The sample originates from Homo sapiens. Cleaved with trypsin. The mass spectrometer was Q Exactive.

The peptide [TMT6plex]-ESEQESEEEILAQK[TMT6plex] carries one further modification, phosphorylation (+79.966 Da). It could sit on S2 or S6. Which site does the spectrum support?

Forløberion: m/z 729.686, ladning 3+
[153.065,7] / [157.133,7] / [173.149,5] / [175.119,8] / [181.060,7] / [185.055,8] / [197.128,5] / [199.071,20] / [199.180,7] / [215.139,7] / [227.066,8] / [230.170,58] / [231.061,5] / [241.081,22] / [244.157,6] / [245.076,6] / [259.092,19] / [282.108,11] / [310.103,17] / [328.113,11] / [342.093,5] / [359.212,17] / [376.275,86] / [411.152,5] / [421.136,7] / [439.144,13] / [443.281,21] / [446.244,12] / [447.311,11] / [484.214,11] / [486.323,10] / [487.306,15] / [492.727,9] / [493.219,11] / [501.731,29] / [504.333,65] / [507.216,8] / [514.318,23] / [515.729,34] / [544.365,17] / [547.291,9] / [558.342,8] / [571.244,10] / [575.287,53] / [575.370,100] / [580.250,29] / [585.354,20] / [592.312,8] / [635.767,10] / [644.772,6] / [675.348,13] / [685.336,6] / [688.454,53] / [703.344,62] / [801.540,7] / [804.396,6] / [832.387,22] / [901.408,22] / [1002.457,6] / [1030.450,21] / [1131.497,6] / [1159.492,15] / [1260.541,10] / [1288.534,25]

For b3 at 575.287, b4 at 703.344 and b5 at 832.387, S6 gives a match and placement on S2 gives none. [TMT6plex]-ESEQES[Phospho]EEEILAQK[TMT6plex], modified at S6.

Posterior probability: 99%
Ions assigned: 230.170 intact tag, 241.081 EE-H2O internal, 244.157 y2-NH3²⁺, 259.092 EE internal, 359.212 b1, 376.275 y1, 446.244 b2, 486.323 y2-H2O, 487.306 y2-NH3, 504.333 y2, 547.291 a3, 558.342 y3-NH3, 575.287 b3, 575.370 y3, 675.348 a4, 685.336 b4-H2O, 688.454 y4, 703.344 b4, 801.540 y5, 804.396 a5, 832.387 b5, 901.408 b6-H3PO4, 1030.450 b7-H3PO4, 1159.492 b8-H3PO4, 1288.534 b9-H3PO4